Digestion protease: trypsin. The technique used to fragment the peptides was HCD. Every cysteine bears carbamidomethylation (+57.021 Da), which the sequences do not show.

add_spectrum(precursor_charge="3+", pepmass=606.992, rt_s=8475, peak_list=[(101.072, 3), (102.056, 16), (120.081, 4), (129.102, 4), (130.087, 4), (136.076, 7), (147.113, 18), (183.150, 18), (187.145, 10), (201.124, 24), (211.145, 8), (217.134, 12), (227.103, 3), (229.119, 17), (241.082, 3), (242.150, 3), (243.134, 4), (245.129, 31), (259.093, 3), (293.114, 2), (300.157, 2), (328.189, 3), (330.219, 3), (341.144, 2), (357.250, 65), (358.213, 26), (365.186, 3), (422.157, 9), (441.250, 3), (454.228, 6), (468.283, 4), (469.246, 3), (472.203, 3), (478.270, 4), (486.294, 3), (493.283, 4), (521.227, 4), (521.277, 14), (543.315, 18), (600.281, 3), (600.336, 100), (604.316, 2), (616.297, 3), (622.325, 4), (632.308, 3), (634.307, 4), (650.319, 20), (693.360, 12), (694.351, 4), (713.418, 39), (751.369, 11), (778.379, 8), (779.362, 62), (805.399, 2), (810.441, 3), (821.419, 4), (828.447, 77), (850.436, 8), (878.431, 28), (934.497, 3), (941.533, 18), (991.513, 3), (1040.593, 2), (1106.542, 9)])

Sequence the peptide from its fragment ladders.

For the precursor at m/z 606.992 in charge state 3+, the neutral mass is 1817.954 Da.

y-ion ladder, read starting at the C-terminus, from H2O plus a proton (19.018):
y1 147.113: +128.095 = K
y3 357.250: +210.137 = possibly L/I + P
y4 486.294: +129.044 = E
y5 543.315: +57.021 = G
y6 600.336: +57.021 = G
y7 713.418: +113.082 = L/I
y8 828.447: +115.029 = D
y9 941.533: +113.086 = L/I
y10 1040.593: +99.060 = V
Last y ion to MH+: 778.37 = an unassigned stretch

Stepping through the b ions from the N-terminus, beginning from a proton (1.007):
b2 245.129: +244.122 = possibly F + P, or L/I + M
b3 358.213: +113.084 = L/I
b4 521.277: +163.064 = Y
b5 650.319: +129.042 = a gap consistent with E
b6 779.362: +129.043 = E
b7 878.431: +99.069 = V
b8 991.513: +113.082 = L/I
b9 1106.542: +115.029 = D

From these steps alone: [244.122]LY[129.042]EVLDLGGE[210.137]K. Mass does not tell L from I, so L stands for either.

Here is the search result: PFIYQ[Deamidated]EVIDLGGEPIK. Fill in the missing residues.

244.122: PF, 244.121 by calculation
129.042: Q[Deamidated], 129.043 by calculation
210.137: PI, 210.137 by calculation
Its calculated mass is 1817.945 Da, and the precursor gives 1817.954.

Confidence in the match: 0.99
Identified fragments: 600.336: y6, 828.447: y8, 357.250: y3, 779.362: b6, 713.418: y7, 245.129: b2, 878.431: b7, 358.213: b3, 201.124: int. EV-28, 650.319: b5, 941.533: y9, 543.315: y5, 147.113: y1, 183.150: int. PI-28, 229.119: int. EV, 102.056: Imm-E, 521.277: b4, 217.134: a2, 751.369: a6, 1106.542: b9, 422.157: int. YQ[Deamidated]E, 211.145: int. PI, 850.436: a7, 136.076: Imm-Y, 622.325: a5, 468.283: y4-18, 129.102: y1-18, 130.087: y1-17, 521.227: int. YQ[Deamidated]EV, 493.283: a4, 120.081: Imm-F, 632.308: b5-18, 810.441: y8-18, 227.103: int. EP, 241.082: int. Q[Deamidated]E-18, 330.219: a3, 259.093: int. Q[Deamidated]E, 328.189: int. VID, 991.513: b8, 486.294: y4, 341.144: int. GGEP, 293.114: int. YQ[Deamidated], 1040.593: y10